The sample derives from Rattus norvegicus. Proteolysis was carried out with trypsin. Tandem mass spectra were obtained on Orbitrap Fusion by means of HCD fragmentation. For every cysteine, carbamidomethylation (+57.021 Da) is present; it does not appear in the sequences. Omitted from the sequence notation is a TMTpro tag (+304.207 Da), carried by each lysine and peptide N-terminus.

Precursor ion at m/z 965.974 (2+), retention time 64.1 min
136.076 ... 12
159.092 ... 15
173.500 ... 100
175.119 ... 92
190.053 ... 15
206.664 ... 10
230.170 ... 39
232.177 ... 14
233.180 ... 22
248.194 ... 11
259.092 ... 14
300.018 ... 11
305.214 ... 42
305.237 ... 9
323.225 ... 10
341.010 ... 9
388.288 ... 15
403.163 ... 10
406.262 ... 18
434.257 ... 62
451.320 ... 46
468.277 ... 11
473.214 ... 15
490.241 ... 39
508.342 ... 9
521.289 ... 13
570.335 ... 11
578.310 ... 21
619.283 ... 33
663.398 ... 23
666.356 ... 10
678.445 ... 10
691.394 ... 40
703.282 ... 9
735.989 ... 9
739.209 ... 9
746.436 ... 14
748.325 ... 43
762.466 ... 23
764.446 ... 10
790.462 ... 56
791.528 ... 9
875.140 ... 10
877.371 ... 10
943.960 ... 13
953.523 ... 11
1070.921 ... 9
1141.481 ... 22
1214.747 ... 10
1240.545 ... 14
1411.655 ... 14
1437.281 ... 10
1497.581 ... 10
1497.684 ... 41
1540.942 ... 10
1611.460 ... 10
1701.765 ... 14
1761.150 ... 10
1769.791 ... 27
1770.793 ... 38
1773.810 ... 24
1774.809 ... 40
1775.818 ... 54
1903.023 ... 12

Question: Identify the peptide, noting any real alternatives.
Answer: ESGLVYTEEEWER, probability 0.99

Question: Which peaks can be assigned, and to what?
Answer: 175.12: y1 | 434.26: b1 | 790.46: b5 | 748.33: y5 | 305.21: cleaved tag | 1497.68: y12 | 691.39: b4 | 490.24: y3 | 619.28: y4 | 663.40: a4 | 762.47: a5 | 1141.48: y8 | 578.31: b3 | 406.26: a1 | 159.09: imm W | 473.21: y3-NH3 | 1240.55: y9 | 521.29: b2 | 136.08: imm Y | 953.52: b6 | 877.37: y6

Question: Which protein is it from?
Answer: ubiquitinyl hydrolase 1 (Otud7a, A0ABK0LYK0), residues 262 to 274 (not unique: other genes encoding it, 1).